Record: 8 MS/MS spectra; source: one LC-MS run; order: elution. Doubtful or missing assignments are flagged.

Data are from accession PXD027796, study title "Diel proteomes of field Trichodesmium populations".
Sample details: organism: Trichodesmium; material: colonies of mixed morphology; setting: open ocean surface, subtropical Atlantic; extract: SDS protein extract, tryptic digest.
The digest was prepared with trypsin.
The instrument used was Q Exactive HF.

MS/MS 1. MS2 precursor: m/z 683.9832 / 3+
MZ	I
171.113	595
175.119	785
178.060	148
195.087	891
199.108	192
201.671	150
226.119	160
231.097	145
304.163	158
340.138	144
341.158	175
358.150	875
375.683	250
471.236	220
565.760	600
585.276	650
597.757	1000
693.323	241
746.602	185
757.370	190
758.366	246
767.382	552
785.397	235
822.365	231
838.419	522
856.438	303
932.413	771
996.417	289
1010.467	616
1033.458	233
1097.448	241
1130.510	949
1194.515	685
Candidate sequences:
* GHYLNVTAPTC[Propionamide]EEM[Oxidation]LER (confidence 90%)
PTMs: propionamide on C11 and oxidation on M14; Cleavages seen: 12 of 16; Residues whose order the peaks leave open: G1-H2, V6-T7, E13-L15
Interpreted peaks:
ion	m/z
int PT-CO	171.11
y(1)	175.12
b(2)	195.09
int PT	199.11
y(2)	304.16
b(3)-H2O	340.14
b(3)	358.15
b(4)	471.24
y(9)-CH4SO++	565.76
b(5)	585.28
y(9)++	597.76
y(5)	693.32
y(6)-CH4SO	758.37
b(7)-H2O	767.38
b(7)	785.40
y(6)	822.37
b(8)-H2O	838.42
b(8)	856.44
y(7)-CH4SO	932.41
y(7)	996.42
y(8)-CH4SO	1033.46
y(8)	1097.45
y(9)-CH4SO	1130.51
y(9)	1194.52

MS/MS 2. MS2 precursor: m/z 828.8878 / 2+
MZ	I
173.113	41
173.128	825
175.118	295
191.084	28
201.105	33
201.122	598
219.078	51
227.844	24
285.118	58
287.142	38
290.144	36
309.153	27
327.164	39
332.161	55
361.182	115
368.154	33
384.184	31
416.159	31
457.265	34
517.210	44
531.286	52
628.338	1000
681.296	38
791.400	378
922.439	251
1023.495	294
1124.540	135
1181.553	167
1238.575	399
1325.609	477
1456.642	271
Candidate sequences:
* TVMSGGTTMYPGIADR (confidence 99%)
PTMs: none; Cleavages seen: 13 of 15; Termini: one end was not made by the enzyme; Residues whose order the peaks leave open: T1-V2, G12-I13
Interpreted peaks:
ion	m/z
a(2)	173.13
y(1)	175.12
int MS-CO	191.08
b(2)	201.12
int MS	219.08
y(2)	290.14
b(3)	332.16
y(3)	361.18
y(5)	531.29
y(6)	628.34
y(7)	791.40
y(8)	922.44
y(9)	1023.50
y(10)	1124.54
y(11)	1181.55
y(12)	1238.58
y(13)	1325.61
y(14)	1456.64

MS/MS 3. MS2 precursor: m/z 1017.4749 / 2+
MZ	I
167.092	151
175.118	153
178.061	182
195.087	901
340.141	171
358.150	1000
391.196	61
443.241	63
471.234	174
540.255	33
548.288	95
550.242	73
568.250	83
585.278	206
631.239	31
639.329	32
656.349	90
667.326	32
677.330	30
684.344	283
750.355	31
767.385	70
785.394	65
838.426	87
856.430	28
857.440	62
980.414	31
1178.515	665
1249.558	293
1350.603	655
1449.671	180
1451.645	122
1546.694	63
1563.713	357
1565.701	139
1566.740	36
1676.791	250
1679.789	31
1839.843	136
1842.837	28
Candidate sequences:
* GHYLNVTAPTC[Carbamidomethyl]E[Methyl]EMLER (confidence 85%)
* something unlisted (confidence 15%)
PTMs: carbamidomethylation on C11 and methylation on E12; Cleavages seen: 11 of 16; Residues whose order the peaks leave open: G1-H2, P9-T10, C11-E12, M14-E16
Interpreted peaks:
ion	m/z
a(2)	167.09
y(1)	175.12
b(2)	195.09
b(3)-H2O	340.14
b(3)	358.15
int YLN	391.20
a(4)	443.24
b(4)	471.23
y(4)	548.29
b(5)-NH3	568.25
b(5)	585.28
int PTC[Carbamidomethyl]E[Methyl]E	631.24
a(6)	656.35
b(6)-NH3	667.33
y(5)	677.33
b(6)	684.34
b(7)-H2O	767.39
b(7)	785.39
b(8)-H2O	838.43
b(8)	856.43
y(7)	980.41
y(9)	1178.52
y(10)	1249.56
y(11)	1350.60
y(12)	1449.67
y(13)-NH3	1546.69
y(13)	1563.71
y(14)	1676.79
y(15)	1839.84

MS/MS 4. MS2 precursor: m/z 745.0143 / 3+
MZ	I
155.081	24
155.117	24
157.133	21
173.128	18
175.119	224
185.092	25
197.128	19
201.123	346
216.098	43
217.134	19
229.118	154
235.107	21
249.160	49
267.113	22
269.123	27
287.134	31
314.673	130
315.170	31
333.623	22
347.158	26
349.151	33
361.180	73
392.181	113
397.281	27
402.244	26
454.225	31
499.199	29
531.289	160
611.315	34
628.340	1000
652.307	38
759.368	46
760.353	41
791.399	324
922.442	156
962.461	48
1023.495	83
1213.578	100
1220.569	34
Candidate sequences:
* DLYANTVMSGGTTMYPGIADR (confidence 90%)
PTMs: none; Cleavages seen: 9 of 20; Residues whose order the peaks leave open: D1-L2, A4-T12, G17-I18, A19-D20
Interpreted peaks:
ion	m/z
int PG	155.08
y(1)	175.12
a(2)	201.12
int NT	216.10
b(2)	229.12
int YA	235.11
int ANT-H2O	269.12
int ANT	287.13
y(6)++	314.67
int YAN	349.15
y(3)	361.18
b(3)	392.18
int PGIAD	454.23
y(5)	531.29
y(6)-NH3	611.32
y(6)	628.34
b(7)-H2O	759.37
b(7)-NH3	760.35
y(7)	791.40
y(8)	922.44
y(9)	1023.50
y(12)-H2O	1220.57

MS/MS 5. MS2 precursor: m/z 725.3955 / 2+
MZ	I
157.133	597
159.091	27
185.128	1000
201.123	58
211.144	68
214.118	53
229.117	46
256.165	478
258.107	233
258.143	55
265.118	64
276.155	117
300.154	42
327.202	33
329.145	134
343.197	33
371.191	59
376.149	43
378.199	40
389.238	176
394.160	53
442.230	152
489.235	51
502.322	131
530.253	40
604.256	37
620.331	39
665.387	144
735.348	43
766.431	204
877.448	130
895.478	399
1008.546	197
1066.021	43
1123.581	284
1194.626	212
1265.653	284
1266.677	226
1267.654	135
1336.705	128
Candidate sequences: unassigned

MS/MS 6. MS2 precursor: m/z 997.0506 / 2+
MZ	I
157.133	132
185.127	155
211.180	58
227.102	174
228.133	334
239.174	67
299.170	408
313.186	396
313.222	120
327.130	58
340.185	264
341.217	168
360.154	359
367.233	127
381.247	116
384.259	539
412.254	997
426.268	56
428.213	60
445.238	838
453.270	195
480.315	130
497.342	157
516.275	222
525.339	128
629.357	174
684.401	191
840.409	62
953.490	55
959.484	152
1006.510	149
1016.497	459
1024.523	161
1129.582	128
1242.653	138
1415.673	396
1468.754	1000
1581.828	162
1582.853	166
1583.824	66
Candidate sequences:
* AIAGVLPELIGGSADLAPSNK (confidence 99%)
PTMs: none; Cleavages seen: 11 of 20; Termini: one end was not made by the enzyme; Residues whose order the peaks leave open: A1-I2, A3-G4, P7-E8, G12-D15, P18-K21
Interpreted peaks:
ion	m/z
a(2)	157.13
b(2)	185.13
int PE	227.10
int AGV	228.13
b(4)	313.19
int LPE	340.19
int IAGV	341.22
int GVLP	367.23
a(5)	384.26
b(5)	412.25
y(4)-NH3	428.21
y(4)	445.24
int LPEL	453.27
a(6)	497.34
y(5)	516.28
b(6)	525.34
y(6)	629.36
y(10)	959.48
y(11)	1016.50
y(12)	1129.58
y(13)	1242.65
y(15)	1468.75
y(16)	1581.83

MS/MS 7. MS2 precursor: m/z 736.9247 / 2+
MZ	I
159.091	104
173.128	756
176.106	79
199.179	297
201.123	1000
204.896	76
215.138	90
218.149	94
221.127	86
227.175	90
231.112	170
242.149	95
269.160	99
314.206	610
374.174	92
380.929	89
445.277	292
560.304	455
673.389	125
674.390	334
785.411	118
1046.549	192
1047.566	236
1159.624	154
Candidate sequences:
* TVIIMELIN[Deamidated]NIAK (confidence 50%)
* TVLIMELIN[Deamidated]NIAK (confidence 50%)
Mass alone cannot separate the I and L versions.
Interpreted peaks (best match):
ion	m/z
a(2)	173.13
int II-CO	199.18
b(2)	201.12
y(2)	218.15
int II	227.18
b(3)	314.21
int IME	374.17
y(4)	445.28
y(5)	560.30
y(6)	673.39
y(9)	1046.55
y(10)	1159.62

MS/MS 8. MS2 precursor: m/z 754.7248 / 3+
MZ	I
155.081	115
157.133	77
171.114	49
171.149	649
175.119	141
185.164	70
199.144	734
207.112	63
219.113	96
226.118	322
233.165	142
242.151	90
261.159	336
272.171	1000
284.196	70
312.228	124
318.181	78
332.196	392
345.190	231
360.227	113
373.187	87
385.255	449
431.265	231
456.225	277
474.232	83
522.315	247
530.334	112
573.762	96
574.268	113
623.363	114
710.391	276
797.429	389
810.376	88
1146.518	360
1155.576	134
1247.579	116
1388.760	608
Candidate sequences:
* VVLFALPGAFTPTC[Trioxidation]SSTHLPR (confidence 85%)
* something unlisted (confidence 15%)
PTMs: trioxidation on C14; Cleavages seen: 12 of 20; Residues whose order the peaks leave open: F4-A5, P7-T11, P12-C14
Interpreted peaks:
ion	m/z
int PG	155.08
a(2)	171.15
y(1)	175.12
b(2)	199.14
int FA	219.11
int PGA	226.12
int LF-CO	233.17
int LF	261.16
y(2)	272.17
b(3)	312.23
int LFA	332.20
int VLF	360.23
int PGAF	373.19
y(3)	385.26
int VLFA	431.27
int PGAFT	474.23
y(4)	522.32
b(5)	530.33
y(10)++	573.76
y(10)++ iso1	574.27
y(5)	623.36
y(6)	710.39
y(7)	797.43
y(15)++	810.38
y(10)	1146.52